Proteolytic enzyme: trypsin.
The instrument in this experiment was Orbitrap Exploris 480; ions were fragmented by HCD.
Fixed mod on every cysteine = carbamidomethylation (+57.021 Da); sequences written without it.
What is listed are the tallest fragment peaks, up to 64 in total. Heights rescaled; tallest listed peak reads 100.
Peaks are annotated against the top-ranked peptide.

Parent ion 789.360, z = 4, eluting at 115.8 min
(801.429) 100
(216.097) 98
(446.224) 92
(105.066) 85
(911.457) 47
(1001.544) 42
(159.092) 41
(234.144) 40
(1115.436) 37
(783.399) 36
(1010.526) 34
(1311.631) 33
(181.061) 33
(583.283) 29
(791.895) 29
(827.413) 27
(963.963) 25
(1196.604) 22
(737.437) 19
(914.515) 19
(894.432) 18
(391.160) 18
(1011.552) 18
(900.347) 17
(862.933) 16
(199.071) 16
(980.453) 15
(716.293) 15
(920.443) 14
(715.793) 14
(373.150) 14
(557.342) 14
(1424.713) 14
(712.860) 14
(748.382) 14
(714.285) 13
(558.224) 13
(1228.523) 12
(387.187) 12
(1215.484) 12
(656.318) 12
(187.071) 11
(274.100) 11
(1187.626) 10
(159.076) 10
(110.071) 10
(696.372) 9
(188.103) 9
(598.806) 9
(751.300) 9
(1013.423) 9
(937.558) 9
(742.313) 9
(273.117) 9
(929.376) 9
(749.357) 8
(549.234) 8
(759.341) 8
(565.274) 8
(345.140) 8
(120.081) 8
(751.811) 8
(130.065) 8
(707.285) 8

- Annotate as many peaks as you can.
  234.14 y2, 446.22 y4, 583.28 y5, 696.37 y6, 783.40 y7, 911.46 y8, 1010.53 y9, 1196.60 y10, 598.81 y10^2+, 1311.63 y11, 656.32 y11^2+, 1424.71 y12, 712.86 y12^2+, 748.38 y13^2+, 791.90 y14^2+, 827.41 y15^2+, 862.93 y16^2+, 920.44 y17^2+, 963.96 y18^2+, 980.45 y28^3+, 216.10 b2, 273.12 b3, 549.23 b5, 929.38 b9, 1115.44 b11, 558.22 b11^2+, 1228.52 b12, 715.79 b14^2+, 565.27 y5-H2O, 894.43 y8-NH3, 199.07 b2-NH3, 707.29 b14-NH3^2+, 742.31 b15-H2O^2+, 188.10 a2, 159.08 internal AS, 187.07 internal GE, 274.10 internal SDA, 345.14 internal SDAA, 387.19 internal GELS, 110.07 immonium H, 120.08 immonium F, 159.09 immonium W, 716.29 b14^2+ isotope

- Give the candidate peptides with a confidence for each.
  SQGEFDHGAGELSDAASALDWVQSLHPDSK (0.99)
Likely co-fragmented peptide: EFNWSLPM[Oxidation]PTIAR [z=2] - 391.16 b3, 557.34 y5, 801.43 y7, 914.52 y8, 1001.54 y9, 1187.63 y10